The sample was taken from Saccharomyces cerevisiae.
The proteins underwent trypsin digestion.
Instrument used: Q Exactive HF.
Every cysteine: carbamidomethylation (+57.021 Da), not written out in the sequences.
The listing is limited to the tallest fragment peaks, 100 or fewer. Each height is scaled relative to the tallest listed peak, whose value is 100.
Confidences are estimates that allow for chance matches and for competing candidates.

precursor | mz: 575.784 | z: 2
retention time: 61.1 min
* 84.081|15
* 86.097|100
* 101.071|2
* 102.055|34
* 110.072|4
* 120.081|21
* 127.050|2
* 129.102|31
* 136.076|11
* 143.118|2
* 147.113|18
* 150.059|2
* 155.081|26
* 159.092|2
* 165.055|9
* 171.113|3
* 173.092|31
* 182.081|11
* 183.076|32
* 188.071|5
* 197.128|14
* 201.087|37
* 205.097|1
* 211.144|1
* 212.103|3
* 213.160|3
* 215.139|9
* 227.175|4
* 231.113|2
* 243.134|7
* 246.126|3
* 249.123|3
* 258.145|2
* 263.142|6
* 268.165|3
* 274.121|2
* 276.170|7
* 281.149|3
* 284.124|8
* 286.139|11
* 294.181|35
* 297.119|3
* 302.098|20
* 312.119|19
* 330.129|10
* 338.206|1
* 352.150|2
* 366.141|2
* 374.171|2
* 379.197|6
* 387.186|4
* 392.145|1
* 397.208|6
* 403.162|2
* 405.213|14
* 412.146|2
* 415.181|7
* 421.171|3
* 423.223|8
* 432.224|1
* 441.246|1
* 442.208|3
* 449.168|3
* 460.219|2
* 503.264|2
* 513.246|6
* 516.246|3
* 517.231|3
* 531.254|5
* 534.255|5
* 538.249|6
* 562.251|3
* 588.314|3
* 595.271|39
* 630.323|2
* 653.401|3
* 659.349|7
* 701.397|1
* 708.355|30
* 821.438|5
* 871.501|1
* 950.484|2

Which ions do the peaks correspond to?
y1 +K (147.113), y2 +F (294.181), y3 +E (423.223), y4 +D (538.249), y5 +G (595.271), y6 +L (708.355), y7 +I (821.438), y8 +E (950.484), b2 +EA (201.087), b3 +E (330.129), y1-H2O (129.102), y2-H2O (276.170), y3-H2O (405.213), b2-H2O (183.076), b3-H2O (312.119), a1 (102.055), a2 (173.092), internal LG-CO (143.118), internal LG (171.113), internal EI-CO (215.139), internal IL (227.175), internal EI (243.134), internal LGD (286.139), internal GDE (302.098), internal DEF (392.145), internal LGDE (415.181), internal GDEF (449.168), K-NH3 immonium (84.081), L/I immonium (86.097), F immonium (120.081)

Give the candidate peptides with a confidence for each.
EAEILGDEFK (near certain, 99%)